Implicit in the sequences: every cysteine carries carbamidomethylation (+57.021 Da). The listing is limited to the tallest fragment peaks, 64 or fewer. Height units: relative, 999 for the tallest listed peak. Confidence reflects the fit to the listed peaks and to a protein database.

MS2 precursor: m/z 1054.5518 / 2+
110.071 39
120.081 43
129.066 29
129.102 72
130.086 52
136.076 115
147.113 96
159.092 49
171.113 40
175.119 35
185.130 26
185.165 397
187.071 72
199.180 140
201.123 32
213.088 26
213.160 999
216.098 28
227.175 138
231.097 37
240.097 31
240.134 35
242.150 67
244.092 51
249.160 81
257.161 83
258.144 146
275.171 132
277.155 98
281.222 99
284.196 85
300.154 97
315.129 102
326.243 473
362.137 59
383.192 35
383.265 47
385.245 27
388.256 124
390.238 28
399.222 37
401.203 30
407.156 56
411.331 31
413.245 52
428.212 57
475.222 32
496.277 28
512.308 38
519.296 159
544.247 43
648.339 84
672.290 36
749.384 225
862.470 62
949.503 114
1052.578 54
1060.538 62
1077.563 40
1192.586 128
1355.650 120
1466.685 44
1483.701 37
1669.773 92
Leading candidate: LVLLGEQYDQSITEMLQK
Chance of being right: 0.99
PTMs: none; Molecular formula: C93H154N22O31S; Calculated mass: 2107.0871 Da; Bonds covered: 15 of 17; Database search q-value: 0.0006; Measured neutral mass: 2107.089 Da
Peaks accounted for: 129.102 (y1-H2O), 130.086 (y1-NH3), 136.076 (imm. Y), 147.113 (y1), 171.113 (internal LG), 185.165 (a2), 187.071 (internal GE), 199.180 (internal LL-CO), 201.123 (internal SI), 213.088 (internal TE-H2O), 213.160 (b2), 216.098 (internal QS), 227.175 (internal LL), 231.097 (internal TE), 242.150 (internal LQ), 244.092 (internal DQ), 257.161 (y2-H2O), 258.144 (y2-NH3), 275.171 (y2), 284.196 (internal LLG), 300.154 (internal LGE), 315.129 (internal GEQ), 326.243 (b3), 362.137 (internal TEM), 383.265 (internal VLLG), 388.256 (y3), 407.156 (internal QYD), 413.245 (internal LLGE), 428.212 (internal LGEQ), 475.222 (internal ITEM), 519.296 (y4), 648.339 (y5), 749.384 (y6), 862.470 (y7), 949.503 (y8), 1060.538 (y9-NH3), 1077.563 (y9), 1192.586 (y10), 1355.650 (y11), 1466.685 (y12-NH3), 1483.701 (y12), 1669.773 (y14)

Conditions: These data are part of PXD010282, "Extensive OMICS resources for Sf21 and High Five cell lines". Species listed for the study: Spodoptera frugiperda and Trichoplusia ni. Cleaved with trypsin. The peak lists were processed by MaxQuant, which moves fragments of known charge to their 1+ m/z.